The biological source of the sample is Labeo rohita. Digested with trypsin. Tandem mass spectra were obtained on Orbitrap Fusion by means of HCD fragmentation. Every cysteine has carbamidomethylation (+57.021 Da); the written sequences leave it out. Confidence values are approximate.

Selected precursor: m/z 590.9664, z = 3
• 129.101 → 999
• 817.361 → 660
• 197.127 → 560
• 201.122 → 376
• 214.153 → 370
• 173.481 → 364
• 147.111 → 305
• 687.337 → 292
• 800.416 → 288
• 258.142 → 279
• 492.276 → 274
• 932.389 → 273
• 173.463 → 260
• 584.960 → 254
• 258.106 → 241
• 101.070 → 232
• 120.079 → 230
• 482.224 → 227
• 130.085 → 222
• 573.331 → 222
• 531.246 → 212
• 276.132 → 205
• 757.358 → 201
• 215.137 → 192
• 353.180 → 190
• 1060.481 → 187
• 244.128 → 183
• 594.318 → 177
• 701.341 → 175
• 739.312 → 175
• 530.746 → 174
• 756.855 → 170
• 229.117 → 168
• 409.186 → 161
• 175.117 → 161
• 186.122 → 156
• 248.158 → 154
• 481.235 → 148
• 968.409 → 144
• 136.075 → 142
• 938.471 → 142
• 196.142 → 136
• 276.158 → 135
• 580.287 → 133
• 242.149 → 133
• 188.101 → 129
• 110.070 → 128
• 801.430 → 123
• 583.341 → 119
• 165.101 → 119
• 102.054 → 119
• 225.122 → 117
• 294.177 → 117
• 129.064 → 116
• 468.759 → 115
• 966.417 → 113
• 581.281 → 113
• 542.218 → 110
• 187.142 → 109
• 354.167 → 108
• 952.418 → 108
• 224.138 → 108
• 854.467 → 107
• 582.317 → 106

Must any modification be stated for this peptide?
No, none.

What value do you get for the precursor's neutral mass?
M = (m/z − 1.00728) × 3 = 1769.877 Da.

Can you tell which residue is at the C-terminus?
K, lysine.

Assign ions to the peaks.
101.07  a1+
102.05  imm. E
129.10  y1-H2O+
130.09  y1-NH3+
147.11  y1+
214.15  a2+
224.14  b2-H2O+
225.12  b2-NH3+
242.15  b2+
258.14  y2-H2O+
276.16  y2+
353.18  b3-NH3+
409.19  y7++
468.76  b8-H2O++
481.24  b4-H2O+
482.22  b4-NH3+
530.75  y9++
531.25  y9++ iso1
542.22  int(PNTND)
580.29  y10++
584.96  precursor-H2O+++
594.32  b5-H2O+
701.34  y12++
756.86  y13-NH3++
757.36  y13-NH3++ iso1
817.36  y7+
932.39  y8+
1060.48  y9+

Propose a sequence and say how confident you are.
QIQELVKDPNTNDEK, probability 0.99

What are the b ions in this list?
b2.

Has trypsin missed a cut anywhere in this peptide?
1 in total, after K7.